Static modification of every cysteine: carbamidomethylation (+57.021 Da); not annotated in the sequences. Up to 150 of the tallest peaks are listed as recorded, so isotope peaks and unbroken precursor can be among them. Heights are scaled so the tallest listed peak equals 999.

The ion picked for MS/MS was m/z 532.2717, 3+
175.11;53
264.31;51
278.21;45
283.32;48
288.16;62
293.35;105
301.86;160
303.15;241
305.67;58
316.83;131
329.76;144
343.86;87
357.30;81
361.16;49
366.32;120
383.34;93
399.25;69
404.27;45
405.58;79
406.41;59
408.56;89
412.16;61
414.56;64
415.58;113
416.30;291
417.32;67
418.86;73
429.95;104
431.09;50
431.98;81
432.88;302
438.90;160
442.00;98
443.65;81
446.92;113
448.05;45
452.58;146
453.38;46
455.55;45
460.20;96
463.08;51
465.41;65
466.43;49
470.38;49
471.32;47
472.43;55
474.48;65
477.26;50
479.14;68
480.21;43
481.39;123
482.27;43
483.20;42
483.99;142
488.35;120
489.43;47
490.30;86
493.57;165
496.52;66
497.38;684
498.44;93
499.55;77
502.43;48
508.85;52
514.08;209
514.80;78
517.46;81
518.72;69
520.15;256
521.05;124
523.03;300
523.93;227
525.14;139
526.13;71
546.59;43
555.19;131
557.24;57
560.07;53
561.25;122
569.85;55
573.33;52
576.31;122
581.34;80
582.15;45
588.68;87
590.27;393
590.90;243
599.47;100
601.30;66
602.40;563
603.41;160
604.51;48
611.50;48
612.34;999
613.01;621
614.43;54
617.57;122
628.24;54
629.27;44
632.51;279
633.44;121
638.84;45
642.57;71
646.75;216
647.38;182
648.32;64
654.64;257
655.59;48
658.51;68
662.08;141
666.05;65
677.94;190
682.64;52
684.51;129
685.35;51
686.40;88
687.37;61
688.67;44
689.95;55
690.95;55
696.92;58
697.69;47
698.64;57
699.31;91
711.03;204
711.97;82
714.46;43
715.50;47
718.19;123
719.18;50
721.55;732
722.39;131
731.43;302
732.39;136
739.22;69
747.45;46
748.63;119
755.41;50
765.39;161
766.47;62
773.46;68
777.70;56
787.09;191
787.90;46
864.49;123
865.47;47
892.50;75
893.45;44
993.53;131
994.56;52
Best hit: VLHGADGDVEWLQR [99%]
Chemical formula: C70H107N21O22; Mass error: +2.1 ppm; Matched intensity: 25%; Backbone bonds with an ion: 7 of 13; Protein: HRDC domain-containing protein (CHLRE_12g512250v5, A0A2K3D2H5); Species: Chlamydomonas reinhardtii; Neutral mass: 1593.793 Da; Stretches of unproven order: L2-D8
Assigned peaks: 497.38 (b_10++); 602.40 (y_4); 590.27 (b_11++); 432.88 (b_9++); 731.43 (y_5); 416.30 (y_3); 303.15 (y_2); 711.03 (b_13++); 765.39 (b_8); 603.41 (y_4 isotope); 301.86 (y_4++); 732.39 (y_5 isotope); 316.83 (b_7-H2O++); 993.53 (b_10); 864.49 (b_9); 748.63 (y_13++); 383.34 (b_8++); 417.32 (y_3 isotope); 766.47 (b_8 isotope); 175.11 (y_1); 994.56 (b_10 isotope); 865.47 (b_9 isotope)

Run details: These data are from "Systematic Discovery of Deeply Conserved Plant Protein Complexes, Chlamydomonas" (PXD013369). The sample under study is from Chlamydomonas reinhardtii. Recorded for this sample: run type: fraction series; strain: UTEX 2337 (cell wall-less); material: whole cells; extract: nuclear extract (CelLytic PN kit); method: size exclusion fractionation (BioSep-SEC-s4000), Orbitrap Fusion; fraction: 27. The peptides come from proteins digested with trypsin. Expect fragment mass errors of up to 0.5 m/z.